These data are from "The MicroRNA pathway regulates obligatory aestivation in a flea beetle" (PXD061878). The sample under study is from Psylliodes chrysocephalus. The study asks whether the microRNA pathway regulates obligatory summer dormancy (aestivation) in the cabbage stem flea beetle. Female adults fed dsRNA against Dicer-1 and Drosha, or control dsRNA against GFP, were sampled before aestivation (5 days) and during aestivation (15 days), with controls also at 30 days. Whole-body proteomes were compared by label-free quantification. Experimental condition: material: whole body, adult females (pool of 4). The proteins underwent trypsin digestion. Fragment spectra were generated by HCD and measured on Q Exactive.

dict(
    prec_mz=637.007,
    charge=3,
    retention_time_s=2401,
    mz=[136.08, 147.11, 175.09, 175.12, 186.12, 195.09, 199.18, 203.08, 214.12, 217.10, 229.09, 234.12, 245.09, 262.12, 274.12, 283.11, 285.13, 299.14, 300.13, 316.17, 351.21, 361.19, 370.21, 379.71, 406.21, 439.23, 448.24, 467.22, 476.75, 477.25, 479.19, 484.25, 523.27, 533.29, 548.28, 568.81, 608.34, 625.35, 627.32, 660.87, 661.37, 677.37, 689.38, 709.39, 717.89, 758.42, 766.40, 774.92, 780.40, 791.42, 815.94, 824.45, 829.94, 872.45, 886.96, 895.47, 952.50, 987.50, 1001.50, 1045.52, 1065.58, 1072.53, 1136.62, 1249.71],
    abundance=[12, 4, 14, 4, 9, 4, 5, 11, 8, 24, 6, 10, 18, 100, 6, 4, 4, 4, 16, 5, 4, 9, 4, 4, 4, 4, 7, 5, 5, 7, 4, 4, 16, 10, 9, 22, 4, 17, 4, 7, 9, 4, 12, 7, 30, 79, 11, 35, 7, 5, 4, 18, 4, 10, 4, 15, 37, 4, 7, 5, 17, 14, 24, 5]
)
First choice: FNVNGGAIALGHPLAASGSR
ID confidence: almost certain, 99%
Formula: C83H133N27O25
Calculated monoisotopic mass: 1907.9966 Da
Backbone bonds with an ion: 15 of 19
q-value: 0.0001
Protein's organism: Psylliodes chrysocephalus
Order not fixed by the main ion series: F1-N2, P13-L14, S17-S19
Interpreted peaks: {"262.12": "b2", "758.42": "y8", "952.50": "y10", "774.92": "y17++", "717.89": "y16++", "1136.62": "y12", "568.81": "y12++", "245.09": "b2-NH3", "1065.58": "y11", "625.35": "y13++", "300.13": "internal-NGGA", "895.47": "y9", "689.38": "y15++", "766.40": "y17-NH3++", "234.12": "a2", "533.29": "y11++", "186.12": "internal-NV-CO", "361.19": "b3", "661.37": "y14++ iso1", "548.28": "y6", "214.12": "internal-NV", "477.25": "y5", "448.24": "y9++", "660.87": "y14++", "229.09": "internal-NGG", "476.75": "y10++", "1249.71": "y13", "195.09": "internal-GH", "175.12": "y1", "815.94": "y18-NH3++", "379.71": "y8++", "439.23": "y9-H2O++", "406.21": "y4"}